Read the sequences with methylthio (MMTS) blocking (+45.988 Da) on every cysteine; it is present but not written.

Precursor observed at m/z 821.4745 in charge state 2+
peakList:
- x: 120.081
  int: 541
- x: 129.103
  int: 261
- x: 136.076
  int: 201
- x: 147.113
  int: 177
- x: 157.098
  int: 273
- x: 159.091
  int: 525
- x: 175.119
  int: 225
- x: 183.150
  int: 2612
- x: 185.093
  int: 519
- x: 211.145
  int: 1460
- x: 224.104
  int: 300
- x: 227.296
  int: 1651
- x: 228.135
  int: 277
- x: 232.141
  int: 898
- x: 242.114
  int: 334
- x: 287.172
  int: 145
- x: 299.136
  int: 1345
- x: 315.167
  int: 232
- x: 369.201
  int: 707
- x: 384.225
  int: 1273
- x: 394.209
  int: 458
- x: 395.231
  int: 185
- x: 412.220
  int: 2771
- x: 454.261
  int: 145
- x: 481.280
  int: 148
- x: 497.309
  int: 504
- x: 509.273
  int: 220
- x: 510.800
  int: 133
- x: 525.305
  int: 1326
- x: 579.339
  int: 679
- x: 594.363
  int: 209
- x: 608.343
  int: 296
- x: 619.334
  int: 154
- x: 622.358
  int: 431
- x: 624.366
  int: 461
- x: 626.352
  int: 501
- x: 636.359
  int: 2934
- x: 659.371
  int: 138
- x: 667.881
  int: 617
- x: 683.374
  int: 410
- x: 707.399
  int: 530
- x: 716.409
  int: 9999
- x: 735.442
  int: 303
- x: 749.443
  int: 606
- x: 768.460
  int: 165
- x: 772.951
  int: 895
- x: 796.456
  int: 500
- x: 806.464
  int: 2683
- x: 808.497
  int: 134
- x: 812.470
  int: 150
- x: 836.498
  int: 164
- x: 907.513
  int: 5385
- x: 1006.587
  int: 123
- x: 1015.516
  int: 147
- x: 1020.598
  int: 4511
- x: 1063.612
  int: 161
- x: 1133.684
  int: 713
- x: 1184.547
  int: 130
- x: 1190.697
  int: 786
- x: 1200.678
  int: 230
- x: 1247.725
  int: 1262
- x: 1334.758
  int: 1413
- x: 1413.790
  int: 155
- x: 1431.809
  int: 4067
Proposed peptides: {"PLPSGGIITGIGPIHGR": "confident, 99%"}
Calculated monoisotopic mass: 1640.9362 Da
Error: -1.1 ppm
Explained intensity: 86%
Precursor neutral mass: 1640.934 Da
Peptide ends: one end was not made by the enzyme
Order not shown by the fragments: P13-I14
Fragment matches: int(PS-CO) at 157.098, y1 at 175.119, a2 at 183.150, int(PS) at 185.093, b2 at 211.145, int(PSG-H2O) at 224.104, int(GGI) at 228.135, y2 at 232.141, int(PSG) at 242.114, int(PSGG) at 299.136, int(SGGI) at 315.167, y3 at 369.201, b4 at 395.231, int(PSGGI) at 412.220, y9^2+ at 454.261, a6 at 481.280, b6 at 509.273, y10^2+ at 510.800, int(PSGGII) at 525.305, y5 at 579.339, a7 at 594.363, y6-NH3 at 619.334, b7 at 622.358, y13^2+ at 624.366, y6 at 636.359, y14-NH3^2+ at 659.371, y14^2+ at 667.881, y15-H2O^2+ at 707.399, y15^2+ at 716.409, b8 at 735.442, y7 at 749.443, y16^2+ at 772.951, y8 at 806.464, parent-H2O^2+ at 812.470, y9 at 907.513, b11 at 1006.587, y10 at 1020.598, b12 at 1063.612, y11 at 1133.684, y12 at 1190.697, y13 at 1247.725, y14 at 1334.758, y15-H2O at 1413.790, y15 at 1431.809

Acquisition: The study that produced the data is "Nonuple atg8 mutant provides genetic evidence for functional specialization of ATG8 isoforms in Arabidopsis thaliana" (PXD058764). Taxonomy: Arabidopsis thaliana. Sample conditions: strain: Col-0; material: seedlings, 7-day-old; extract: streptavidin pull-down of biotinylated proteins, on-bead trypsin digest. Proteins were proteolysed with trypsin. Fragmentation: HCD; instrument: Orbitrap Exploris 480.